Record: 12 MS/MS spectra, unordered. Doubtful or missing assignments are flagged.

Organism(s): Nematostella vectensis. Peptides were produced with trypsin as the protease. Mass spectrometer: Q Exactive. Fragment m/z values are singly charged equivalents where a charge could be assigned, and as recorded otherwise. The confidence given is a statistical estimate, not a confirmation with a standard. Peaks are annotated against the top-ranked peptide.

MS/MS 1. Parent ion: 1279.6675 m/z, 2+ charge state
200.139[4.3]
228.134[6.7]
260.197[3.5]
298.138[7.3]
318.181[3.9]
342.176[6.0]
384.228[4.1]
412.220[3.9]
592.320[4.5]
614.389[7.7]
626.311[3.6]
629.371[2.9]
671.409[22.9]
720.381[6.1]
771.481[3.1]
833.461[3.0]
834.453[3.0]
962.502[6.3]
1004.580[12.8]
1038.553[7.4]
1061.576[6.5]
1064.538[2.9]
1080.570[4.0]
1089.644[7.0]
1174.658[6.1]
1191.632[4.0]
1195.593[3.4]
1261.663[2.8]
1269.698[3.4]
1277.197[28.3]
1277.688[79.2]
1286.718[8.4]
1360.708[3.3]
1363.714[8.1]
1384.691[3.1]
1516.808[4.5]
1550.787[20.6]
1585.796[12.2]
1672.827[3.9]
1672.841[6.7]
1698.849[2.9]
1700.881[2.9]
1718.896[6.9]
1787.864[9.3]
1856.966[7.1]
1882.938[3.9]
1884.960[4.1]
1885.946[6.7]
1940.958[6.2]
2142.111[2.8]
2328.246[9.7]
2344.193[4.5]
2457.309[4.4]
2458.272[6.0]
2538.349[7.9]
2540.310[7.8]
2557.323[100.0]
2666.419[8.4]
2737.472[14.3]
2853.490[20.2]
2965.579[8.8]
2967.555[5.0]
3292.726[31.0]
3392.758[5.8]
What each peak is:
| m/z | ion |
|---|---|
| 1080.570 | y10 |
| 1195.593 | y11 |
| 1585.796 | y15 |
| 1672.827 | y16 |
| 1787.864 | y17 |
| 1064.538 | y20++ |
| 318.181 | b3 |
| 771.481 | b7 |
| 1882.938 | y18-H2O |
Peptide candidates: {"GFLINLIDSPGHVDFSSEVTAALR": "90%"}

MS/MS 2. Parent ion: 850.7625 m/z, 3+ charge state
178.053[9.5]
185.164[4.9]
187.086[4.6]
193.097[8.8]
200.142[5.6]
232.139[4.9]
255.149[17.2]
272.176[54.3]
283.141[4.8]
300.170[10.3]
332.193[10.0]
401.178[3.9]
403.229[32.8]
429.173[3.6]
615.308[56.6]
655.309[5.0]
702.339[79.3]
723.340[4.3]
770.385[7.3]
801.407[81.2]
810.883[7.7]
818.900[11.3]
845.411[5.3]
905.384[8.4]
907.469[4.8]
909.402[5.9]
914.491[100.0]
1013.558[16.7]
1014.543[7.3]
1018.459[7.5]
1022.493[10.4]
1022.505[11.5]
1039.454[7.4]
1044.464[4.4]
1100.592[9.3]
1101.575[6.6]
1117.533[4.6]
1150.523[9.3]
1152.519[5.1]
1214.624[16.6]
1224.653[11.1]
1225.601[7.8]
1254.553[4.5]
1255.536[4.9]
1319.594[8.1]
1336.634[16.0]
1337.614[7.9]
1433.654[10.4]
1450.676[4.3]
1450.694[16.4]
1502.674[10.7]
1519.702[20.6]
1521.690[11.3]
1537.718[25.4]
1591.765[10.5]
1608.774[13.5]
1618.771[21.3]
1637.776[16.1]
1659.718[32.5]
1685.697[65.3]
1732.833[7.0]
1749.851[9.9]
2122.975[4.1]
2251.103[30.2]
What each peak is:
| m/z | ion |
|---|---|
| 332.193 | y4 |
| 403.229 | y5 |
| 615.308 | y7 |
| 702.339 | y8 |
| 801.407 | y9 |
| 914.491 | y10 |
| 1013.558 | y11 |
| 1100.592 | y12 |
| 1214.624 | y13 |
| 2122.975 | y20 |
| 2251.103 | y21 |
| 300.170 | b2 |
| 907.469 | b7 |
| 1022.505 | b8 |
| 1336.634 | b10 |
| 1450.694 | b11 |
| 1537.718 | b12 |
| 818.900 | b13++ |
| 1749.851 | b14 |
| 1117.533 | y21-NH3++ |
| 1319.594 | b10-NH3 |
| 1433.654 | b11-NH3 |
| 1519.702 | b12-H2O |
| 1618.771 | b13-H2O |
| 1732.833 | b14-NH3 |
| 272.176 | a2 |
Peptide candidates: {"WIKENVHDWQNSVIVSPDAGGAK": "99%"}

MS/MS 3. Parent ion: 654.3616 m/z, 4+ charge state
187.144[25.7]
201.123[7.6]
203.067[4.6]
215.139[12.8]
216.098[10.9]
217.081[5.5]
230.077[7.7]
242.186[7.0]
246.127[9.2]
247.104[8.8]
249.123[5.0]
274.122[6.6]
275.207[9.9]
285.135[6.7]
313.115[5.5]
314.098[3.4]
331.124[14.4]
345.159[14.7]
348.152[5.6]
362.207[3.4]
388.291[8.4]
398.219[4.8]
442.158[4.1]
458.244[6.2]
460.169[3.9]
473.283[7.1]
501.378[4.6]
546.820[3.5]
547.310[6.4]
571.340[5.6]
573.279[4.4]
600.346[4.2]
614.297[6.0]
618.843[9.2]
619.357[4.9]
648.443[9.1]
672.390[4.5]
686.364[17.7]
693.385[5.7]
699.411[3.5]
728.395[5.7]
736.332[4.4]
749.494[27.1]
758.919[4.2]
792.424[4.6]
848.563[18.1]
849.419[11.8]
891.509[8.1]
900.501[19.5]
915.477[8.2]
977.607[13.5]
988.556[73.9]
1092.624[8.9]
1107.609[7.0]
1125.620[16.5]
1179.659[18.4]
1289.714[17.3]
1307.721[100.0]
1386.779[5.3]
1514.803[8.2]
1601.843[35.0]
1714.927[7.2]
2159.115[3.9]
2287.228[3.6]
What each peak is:
| m/z | ion |
|---|---|
| 473.283 | y4 |
| 891.509 | y8 |
| 988.556 | y9 |
| 1125.620 | y10 |
| 693.385 | y12++ |
| 1514.803 | y13 |
| 1601.843 | y14 |
| 1714.927 | y15 |
| 915.477 | y16++ |
| 2159.115 | y19 |
| 2287.228 | y20 |
| 215.139 | b2 |
| 571.340 | b5 |
| 672.390 | b6 |
| 900.501 | b8 |
| 1107.609 | y10-H2O |
| 792.424 | y14-H2O++ |
| 187.144 | a2 |
| 1307.721 | parent++ |
| 362.207 | internal TFL |
| 398.219 | internal LFH |
Peptide candidates: {"TLLKDTLDLSELFHPGTFLNALR": "99%"}

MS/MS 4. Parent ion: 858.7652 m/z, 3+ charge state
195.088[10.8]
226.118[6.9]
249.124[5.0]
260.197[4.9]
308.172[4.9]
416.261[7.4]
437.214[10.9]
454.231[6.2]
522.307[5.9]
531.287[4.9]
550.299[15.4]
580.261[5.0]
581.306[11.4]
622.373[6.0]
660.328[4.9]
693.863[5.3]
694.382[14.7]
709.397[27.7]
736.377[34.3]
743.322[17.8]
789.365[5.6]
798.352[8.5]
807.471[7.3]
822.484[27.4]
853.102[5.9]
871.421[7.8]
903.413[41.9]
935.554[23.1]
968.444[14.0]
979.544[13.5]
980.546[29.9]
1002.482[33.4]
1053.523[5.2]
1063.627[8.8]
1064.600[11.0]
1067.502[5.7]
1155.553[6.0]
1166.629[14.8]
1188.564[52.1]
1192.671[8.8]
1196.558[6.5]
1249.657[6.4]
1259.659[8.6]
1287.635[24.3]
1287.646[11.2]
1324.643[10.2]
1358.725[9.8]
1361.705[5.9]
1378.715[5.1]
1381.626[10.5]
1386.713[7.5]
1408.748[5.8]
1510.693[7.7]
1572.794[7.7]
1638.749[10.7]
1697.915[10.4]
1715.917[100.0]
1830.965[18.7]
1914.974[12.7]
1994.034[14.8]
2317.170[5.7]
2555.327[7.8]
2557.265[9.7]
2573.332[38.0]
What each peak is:
| m/z | ion |
|---|---|
| 416.261 | y3 |
| 531.287 | y4 |
| 660.328 | y5 |
| 789.365 | y6 |
| 903.413 | y7 |
| 1002.482 | y8 |
| 1188.564 | y9 |
| 1287.635 | y10 |
| 798.352 | b7 |
| 1287.646 | b11 |
| 1386.713 | b12 |
| 693.863 | b12++ |
| 1572.794 | b13 |
| 1259.659 | a11 |
| 1358.725 | a12 |
Peptide candidates: {"GIFHNNDKTFLVWVNEEDQLR": "90%"}

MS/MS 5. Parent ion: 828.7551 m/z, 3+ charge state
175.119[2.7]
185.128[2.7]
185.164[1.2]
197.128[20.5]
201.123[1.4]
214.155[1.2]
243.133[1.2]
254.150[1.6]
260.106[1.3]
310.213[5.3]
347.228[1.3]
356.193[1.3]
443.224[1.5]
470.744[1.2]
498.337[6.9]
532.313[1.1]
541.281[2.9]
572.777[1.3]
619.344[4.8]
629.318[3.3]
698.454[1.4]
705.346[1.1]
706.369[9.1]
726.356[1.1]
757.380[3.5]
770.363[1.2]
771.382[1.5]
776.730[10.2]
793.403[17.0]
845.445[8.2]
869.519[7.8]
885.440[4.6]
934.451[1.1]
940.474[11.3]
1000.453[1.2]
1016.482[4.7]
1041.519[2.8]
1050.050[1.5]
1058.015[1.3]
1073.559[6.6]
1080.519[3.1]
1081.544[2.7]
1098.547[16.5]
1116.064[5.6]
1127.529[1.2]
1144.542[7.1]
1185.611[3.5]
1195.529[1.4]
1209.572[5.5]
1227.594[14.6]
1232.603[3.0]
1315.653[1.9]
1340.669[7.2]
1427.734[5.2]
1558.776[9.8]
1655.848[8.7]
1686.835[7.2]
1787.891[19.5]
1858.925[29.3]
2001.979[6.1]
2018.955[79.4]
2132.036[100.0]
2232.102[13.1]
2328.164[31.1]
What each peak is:
| m/z | ion |
|---|---|
| 175.119 | y1 |
| 1185.611 | y10 |
| 1427.734 | y12 |
| 1558.776 | y13 |
| 1686.835 | y14 |
| 1787.891 | y15 |
| 1858.925 | y16 |
| 2018.955 | y17 |
| 2132.036 | y18 |
| 1116.064 | y19++ |
| 2328.164 | y20 |
| 776.730 | y20+++ |
| 254.150 | b3 |
| 356.193 | y3-NH3 |
| 1081.544 | y9-NH3 |
| 541.281 | y9-NH3++ |
| 771.382 | y13-NH3++ |
| 885.440 | y15-H2O++ |
| 1058.015 | y18-NH3++ |
| 197.128 | internal VP |
| 243.133 | internal LE |
| 260.106 | internal QM |
| 310.213 | internal PVI |
Peptide candidates: {"GVPVIC(cam)ATQMLESMVQNPRPTR": "99%"}

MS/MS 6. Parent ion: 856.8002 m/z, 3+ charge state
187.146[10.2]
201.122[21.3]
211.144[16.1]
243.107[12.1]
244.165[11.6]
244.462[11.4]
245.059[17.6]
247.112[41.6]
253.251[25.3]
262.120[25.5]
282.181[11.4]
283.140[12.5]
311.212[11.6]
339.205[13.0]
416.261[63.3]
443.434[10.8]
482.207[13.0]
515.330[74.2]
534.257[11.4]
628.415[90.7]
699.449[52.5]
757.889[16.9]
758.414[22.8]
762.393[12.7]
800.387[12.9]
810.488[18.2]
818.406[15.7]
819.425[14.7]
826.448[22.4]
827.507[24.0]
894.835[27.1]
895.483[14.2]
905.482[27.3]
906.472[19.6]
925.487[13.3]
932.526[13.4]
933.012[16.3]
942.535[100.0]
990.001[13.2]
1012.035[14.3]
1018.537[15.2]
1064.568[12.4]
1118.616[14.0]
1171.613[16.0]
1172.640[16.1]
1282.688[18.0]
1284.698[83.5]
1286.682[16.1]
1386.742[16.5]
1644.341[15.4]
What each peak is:
| m/z | ion |
|---|---|
| 416.261 | y4 |
| 515.330 | y5 |
| 628.415 | y6 |
| 699.449 | y7 |
| 827.507 | y8 |
| 942.535 | y9 |
| 201.122 | b2 |
| 1171.613 | b11 |
| 1284.698 | b12 |
| 810.488 | y8-NH3 |
| 282.181 | b3-H2O |
| 339.205 | b4-H2O |
| 925.487 | b9-H2O |
| 1018.537 | b19-H2O++ |
Peptide candidates: {"LSVGLEDTKDLINDLDQALVAAVR": "90%"}

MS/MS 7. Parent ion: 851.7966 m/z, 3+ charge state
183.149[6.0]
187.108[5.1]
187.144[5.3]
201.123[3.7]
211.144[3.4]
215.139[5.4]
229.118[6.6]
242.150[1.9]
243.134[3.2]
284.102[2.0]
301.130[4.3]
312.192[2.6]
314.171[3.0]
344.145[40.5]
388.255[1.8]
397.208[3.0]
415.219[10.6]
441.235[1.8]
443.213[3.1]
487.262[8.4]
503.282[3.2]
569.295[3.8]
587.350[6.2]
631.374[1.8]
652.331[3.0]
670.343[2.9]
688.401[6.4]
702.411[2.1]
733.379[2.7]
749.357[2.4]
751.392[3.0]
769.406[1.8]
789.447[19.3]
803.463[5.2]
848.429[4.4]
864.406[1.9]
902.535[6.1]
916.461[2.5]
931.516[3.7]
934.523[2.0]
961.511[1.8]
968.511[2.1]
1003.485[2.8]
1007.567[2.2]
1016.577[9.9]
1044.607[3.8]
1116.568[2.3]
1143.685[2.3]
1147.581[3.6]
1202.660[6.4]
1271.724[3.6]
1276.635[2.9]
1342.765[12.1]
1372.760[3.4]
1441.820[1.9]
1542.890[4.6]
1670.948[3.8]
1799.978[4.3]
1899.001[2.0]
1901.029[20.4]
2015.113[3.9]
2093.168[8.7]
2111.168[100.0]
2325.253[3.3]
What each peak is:
| m/z | ion |
|---|---|
| 388.255 | y3 |
| 503.282 | y4 |
| 631.374 | y5 |
| 702.411 | y6 |
| 803.463 | y7 |
| 931.516 | y8 |
| 1044.607 | y9 |
| 1143.685 | y10 |
| 1271.724 | y11 |
| 1342.765 | y12 |
| 1441.820 | y13 |
| 1542.890 | y14 |
| 1670.948 | y15 |
| 1799.978 | y16 |
| 1901.029 | y17 |
| 1007.567 | y18++ |
| 2111.168 | y19 |
| 2325.253 | y21 |
| 229.118 | b2 |
| 344.145 | b3 |
| 443.213 | b4 |
| 1147.581 | b21++ |
| 2093.168 | y19-H2O |
| 201.123 | a2 |
| 415.219 | a4 |
| 183.149 | internal PI-CO |
| 187.144 | internal IT-CO |
| 211.144 | internal PI |
| 215.139 | internal IT |
| 242.150 | internal LQ |
| 312.192 | internal PIT |
| 441.235 | internal PITE |
| 569.295 | internal PITEQ |
| 670.343 | internal PITEQT |
Peptide candidates: {"IDDVPITEQTVAQVLQTAKDQLK": "99%"}

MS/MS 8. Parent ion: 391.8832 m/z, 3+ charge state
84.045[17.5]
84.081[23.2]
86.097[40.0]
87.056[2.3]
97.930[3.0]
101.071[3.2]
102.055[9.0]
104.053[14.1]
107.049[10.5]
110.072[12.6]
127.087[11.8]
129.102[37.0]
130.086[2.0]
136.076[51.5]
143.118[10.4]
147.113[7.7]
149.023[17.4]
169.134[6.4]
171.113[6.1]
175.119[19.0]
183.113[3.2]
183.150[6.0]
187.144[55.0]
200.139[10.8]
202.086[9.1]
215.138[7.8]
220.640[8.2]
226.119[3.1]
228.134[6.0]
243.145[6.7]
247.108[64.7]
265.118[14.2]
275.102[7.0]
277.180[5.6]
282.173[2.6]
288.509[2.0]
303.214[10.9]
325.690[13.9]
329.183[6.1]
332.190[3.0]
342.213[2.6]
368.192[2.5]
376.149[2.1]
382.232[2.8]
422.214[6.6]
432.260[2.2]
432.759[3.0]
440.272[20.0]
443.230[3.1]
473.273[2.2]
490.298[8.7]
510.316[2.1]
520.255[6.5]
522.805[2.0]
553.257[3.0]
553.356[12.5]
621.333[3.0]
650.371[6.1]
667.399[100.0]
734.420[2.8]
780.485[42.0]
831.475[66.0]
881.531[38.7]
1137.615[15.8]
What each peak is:
| m/z | ion |
|---|---|
| 175.119 | y1 |
| 303.214 | y2 |
| 440.272 | y3 |
| 220.640 | y3++ |
| 553.356 | y4 |
| 277.180 | y4++ |
| 667.399 | y5 |
| 780.485 | y6 |
| 881.531 | y7 |
| 522.805 | y8++ |
| 650.371 | y5-NH3 |
| 325.690 | y5-NH3++ |
| 382.232 | y6-NH3++ |
| 432.260 | y7-H2O++ |
| 432.759 | y7-NH3++ |
| 275.102 | b2-H2O |
| 376.149 | b3-H2O |
| 102.055 | a1 |
| 265.118 | a2 |
| 187.144 | internal TI-CO |
| 200.139 | internal IN-CO |
| 215.138 | internal TI |
| 228.134 | internal IN |
| 329.183 | internal TIN |
| 84.045 | imm(E-H2O) |
| 84.081 | imm(K-NH3) |
| 86.097 | imm(L/I) |
| 87.056 | imm(N) |
| 110.072 | imm(H) |
| 136.076 | imm(Y) |
Peptide candidates: {"EYTINLHKR": "99%"}

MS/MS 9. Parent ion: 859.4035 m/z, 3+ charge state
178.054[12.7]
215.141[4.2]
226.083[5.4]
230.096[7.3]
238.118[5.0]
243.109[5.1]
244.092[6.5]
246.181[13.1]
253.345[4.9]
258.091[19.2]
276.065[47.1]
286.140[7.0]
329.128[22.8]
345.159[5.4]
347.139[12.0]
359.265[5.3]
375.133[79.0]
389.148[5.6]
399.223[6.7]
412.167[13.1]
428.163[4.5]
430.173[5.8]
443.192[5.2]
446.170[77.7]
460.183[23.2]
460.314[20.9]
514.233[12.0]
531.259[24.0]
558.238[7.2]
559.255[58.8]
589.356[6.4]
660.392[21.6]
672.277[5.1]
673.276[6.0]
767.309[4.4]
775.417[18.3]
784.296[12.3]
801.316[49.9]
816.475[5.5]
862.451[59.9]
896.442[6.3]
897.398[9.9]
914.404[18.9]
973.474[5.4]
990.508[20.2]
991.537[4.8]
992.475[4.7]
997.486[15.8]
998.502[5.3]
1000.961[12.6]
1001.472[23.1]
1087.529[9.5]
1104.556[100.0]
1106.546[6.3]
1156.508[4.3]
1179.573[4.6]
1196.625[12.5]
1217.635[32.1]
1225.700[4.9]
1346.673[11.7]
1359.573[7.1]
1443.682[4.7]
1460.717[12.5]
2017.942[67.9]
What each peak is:
| m/z | ion |
|---|---|
| 246.181 | y2 |
| 359.265 | y3 |
| 460.314 | y4 |
| 589.356 | y5 |
| 660.392 | y6 |
| 775.417 | y7 |
| 862.451 | y8 |
| 990.508 | y9 |
| 1104.556 | y10 |
| 1217.635 | y11 |
| 1346.673 | y12 |
| 1460.717 | y13 |
| 2017.942 | y18 |
| 276.065 | b2 |
| 375.133 | b3 |
| 446.170 | b4 |
| 559.255 | b5 |
| 1359.573 | b12 |
| 973.474 | y9-NH3 |
| 1087.529 | y10-NH3 |
| 1443.682 | y13-NH3 |
| 1000.961 | y18-NH3++ |
| 428.163 | b4-H2O |
| 347.139 | a3 |
| 531.259 | a5 |
| 215.141 | internal TL |
| 226.083 | internal NE-H2O |
| 230.096 | internal PC(cam)-CO |
| 243.109 | internal QN |
| 244.092 | internal NE |
| 258.091 | internal PC(cam) |
| 286.140 | internal DVA |
| 329.128 | internal PC(cam)A |
| 399.223 | internal DVAL |
| 430.173 | internal PC(cam)AT |
| 672.277 | internal PC(cam)ATQN |
| 1001.472 | y18-NH3++ isotope |
Peptide candidates: {"C(cam)DVALPC(cam)ATQNEINQSDAETLVK": "99%"}

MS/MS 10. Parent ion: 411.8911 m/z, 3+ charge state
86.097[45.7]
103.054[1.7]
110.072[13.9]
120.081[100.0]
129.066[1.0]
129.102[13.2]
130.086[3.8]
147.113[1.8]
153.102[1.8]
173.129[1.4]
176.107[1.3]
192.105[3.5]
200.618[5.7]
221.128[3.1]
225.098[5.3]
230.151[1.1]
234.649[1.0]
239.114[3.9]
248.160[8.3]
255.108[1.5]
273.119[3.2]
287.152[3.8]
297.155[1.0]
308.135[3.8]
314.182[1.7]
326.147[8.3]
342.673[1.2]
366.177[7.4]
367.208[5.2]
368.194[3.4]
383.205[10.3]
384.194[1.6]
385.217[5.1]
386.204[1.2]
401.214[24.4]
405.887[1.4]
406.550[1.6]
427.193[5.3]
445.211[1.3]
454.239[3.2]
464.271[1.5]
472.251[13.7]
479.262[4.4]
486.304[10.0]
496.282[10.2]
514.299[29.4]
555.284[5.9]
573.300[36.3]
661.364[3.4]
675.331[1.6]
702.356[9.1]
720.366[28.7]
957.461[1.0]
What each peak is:
| m/z | ion |
|---|---|
| 147.113 | y1 |
| 248.160 | y2 |
| 385.217 | y3 |
| 472.251 | y4 |
| 573.300 | y5 |
| 287.152 | y5++ |
| 720.366 | y6 |
| 314.182 | b4 |
| 401.214 | b5 |
| 514.299 | b6 |
| 661.364 | b7 |
| 129.102 | y1-H2O |
| 130.086 | y1-NH3 |
| 230.151 | y2-H2O |
| 367.208 | y3-H2O |
| 368.194 | y3-NH3 |
| 454.239 | y4-H2O |
| 555.284 | y5-H2O |
| 702.356 | y6-H2O |
| 120.081 | b3-H2O++ |
| 297.155 | b4-NH3 |
| 383.205 | b5-H2O |
| 192.105 | b5-H2O++ |
| 496.282 | b6-H2O |
| 486.304 | a6 |
| 405.887 | parent-H2O+++ |
| 129.066 | internal GA |
| 225.098 | internal SH |
| 239.114 | internal HT |
| 273.119 | internal GAGS |
| 308.135 | internal TSH-H2O |
| 326.147 | internal TSH |
| 427.193 | internal TSHT |
| 86.097 | imm(L/I) |
| 110.072 | imm(H) |
Peptide candidates: {"KGAGSIFTSHTK": "99%"}

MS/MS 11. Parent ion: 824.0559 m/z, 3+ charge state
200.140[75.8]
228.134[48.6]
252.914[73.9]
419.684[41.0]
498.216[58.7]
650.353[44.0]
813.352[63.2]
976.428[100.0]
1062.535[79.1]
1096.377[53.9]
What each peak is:
| m/z | ion |
|---|---|
| 498.216 | y3 |
| 813.352 | y6 |
| 976.428 | y7 |
| 228.134 | b2 |
| 200.140 | a2 |
Peptide candidates: {"NIASGGAAGAMSLFFVYSLDYC(cam)R": "60%"}

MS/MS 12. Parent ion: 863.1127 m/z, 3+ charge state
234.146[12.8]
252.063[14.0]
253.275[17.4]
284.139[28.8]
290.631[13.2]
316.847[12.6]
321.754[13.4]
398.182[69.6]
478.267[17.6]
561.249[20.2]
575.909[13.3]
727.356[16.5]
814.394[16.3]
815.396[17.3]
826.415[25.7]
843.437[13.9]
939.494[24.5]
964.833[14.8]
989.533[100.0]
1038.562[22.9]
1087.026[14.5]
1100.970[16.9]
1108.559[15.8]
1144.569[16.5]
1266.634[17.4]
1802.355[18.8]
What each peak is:
| m/z | ion |
|---|---|
| 989.533 | y8 |
| 1266.634 | y10 |
| 826.415 | b8 |
| 939.494 | b9 |
| 1038.562 | b10 |
| 478.267 | b5-H2O |
| 398.182 | internal PWN |
Peptide candidates: {"EPIGVC(cam)GLIVPWNYPLMMLAWK": "60%"}